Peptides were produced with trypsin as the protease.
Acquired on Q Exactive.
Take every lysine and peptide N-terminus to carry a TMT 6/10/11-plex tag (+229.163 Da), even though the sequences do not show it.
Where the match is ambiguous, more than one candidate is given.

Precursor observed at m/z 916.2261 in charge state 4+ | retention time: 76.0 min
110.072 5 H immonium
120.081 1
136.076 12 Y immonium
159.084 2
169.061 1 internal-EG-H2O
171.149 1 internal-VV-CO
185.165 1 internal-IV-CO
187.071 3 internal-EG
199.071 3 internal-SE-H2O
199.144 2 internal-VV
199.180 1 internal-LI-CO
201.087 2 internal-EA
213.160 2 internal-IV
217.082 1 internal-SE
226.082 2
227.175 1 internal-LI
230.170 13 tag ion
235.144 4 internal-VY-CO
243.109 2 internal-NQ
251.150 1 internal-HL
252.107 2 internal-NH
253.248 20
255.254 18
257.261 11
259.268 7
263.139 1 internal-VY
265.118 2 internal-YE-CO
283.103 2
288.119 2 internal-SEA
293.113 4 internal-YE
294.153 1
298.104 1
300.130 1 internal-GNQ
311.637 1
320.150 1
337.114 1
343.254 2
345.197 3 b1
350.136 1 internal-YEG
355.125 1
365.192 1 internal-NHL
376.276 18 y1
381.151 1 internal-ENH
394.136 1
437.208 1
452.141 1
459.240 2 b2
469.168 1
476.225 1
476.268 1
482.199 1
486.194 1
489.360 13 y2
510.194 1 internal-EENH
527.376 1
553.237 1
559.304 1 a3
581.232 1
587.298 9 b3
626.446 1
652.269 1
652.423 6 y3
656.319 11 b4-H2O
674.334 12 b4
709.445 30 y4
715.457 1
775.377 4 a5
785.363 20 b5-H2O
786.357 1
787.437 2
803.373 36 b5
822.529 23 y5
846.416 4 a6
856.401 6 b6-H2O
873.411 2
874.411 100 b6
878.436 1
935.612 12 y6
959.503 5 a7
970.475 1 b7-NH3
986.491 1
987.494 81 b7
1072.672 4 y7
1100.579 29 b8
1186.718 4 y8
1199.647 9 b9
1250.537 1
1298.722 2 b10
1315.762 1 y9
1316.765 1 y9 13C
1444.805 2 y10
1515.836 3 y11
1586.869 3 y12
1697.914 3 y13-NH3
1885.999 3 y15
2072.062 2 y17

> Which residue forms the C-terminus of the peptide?
Lysine, symbol K.

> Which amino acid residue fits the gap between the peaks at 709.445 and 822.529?
Measured gap 113.084 versus residue mass 113.084: a match to leucine or isoleucine (L/I).

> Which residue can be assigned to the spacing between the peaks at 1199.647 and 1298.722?
A difference of 99.075 is observed; it matches valine (V), residue mass 99.068.

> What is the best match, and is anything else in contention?
#1 DNQSEALIVVYEGEGNQAAEENHLLGYLK: 0.99

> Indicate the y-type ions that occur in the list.
y1, y2, y3, y4, y5, y6, y7, y8, y9, y10, y11, y12, y15 and y17.

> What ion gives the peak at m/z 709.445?
m/z 709.445: y4, the last 4 residues (GYLK), charge 1+.

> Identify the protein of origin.
Uncharacterized protein (KIW84_021645, A0A9D4Y8S3, Pisum sativum), residues 174 to 202.